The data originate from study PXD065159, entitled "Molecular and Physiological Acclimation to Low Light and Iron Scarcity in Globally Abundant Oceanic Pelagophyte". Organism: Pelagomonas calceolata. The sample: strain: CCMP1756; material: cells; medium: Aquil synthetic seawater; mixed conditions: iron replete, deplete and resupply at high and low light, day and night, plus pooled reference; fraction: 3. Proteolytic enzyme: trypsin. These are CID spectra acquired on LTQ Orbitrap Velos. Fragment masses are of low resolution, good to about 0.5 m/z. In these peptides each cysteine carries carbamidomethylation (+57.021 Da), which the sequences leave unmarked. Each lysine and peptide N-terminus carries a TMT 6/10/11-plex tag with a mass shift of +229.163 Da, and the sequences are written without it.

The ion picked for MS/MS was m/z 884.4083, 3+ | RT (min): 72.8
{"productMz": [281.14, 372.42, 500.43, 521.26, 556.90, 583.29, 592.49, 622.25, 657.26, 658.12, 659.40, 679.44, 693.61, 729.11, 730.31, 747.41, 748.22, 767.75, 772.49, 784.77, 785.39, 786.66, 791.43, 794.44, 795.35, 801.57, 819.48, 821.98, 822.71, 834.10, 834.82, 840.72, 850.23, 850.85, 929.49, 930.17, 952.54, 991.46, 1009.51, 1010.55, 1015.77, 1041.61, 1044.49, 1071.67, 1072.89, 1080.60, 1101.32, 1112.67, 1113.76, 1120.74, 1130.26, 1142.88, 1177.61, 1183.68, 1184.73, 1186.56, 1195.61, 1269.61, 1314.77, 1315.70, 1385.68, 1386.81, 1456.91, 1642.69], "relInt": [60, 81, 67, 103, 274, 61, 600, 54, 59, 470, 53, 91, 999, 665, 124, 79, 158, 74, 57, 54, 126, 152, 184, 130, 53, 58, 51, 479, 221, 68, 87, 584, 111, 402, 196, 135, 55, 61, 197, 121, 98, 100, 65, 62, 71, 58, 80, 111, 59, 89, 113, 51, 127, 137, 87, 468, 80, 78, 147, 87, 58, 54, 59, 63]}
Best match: AAPSADDALAAMAADAGASDGGGGGLFD (prob. 90%)
Elemental formula: C107[13C]4H172N29[15N]O43S; Monoisotopic mass: 2650.2020 Da; Error: +0.4 ppm; Cleavages seen: 16 of 27; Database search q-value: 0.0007; Taxon: Pelagomonas calceolata; Measured neutral mass: 2650.203 Da
Labelled peaks:
y2 281.14
y7 622.25
y8 679.44
y9 794.44
y11 952.54
y12 1009.51
y13 1080.60
y14 1195.61
b2 372.42
b9 1041.61
b10 1112.67
b10^2 556.90
b11 1183.68
b11^2 592.49
b12 1314.77
b12^2 658.12
b13 1385.68
b13^2 693.61
b14 1456.91
b14^2 729.11
b15^2 786.66
b16 1642.69
b16^2 821.98
b17^2 850.85
b19^2 929.49
b21^2 1015.77
b23^2 1072.89
b24^2 1101.32
y12-H2O 991.46
b25-H2O^2 1120.74
y9 M+1 795.35
y12 M+1 1010.55
b10 M+1 1113.76
b11 M+1 1184.73
b12 M+1 1315.70
b13 M+1 1386.81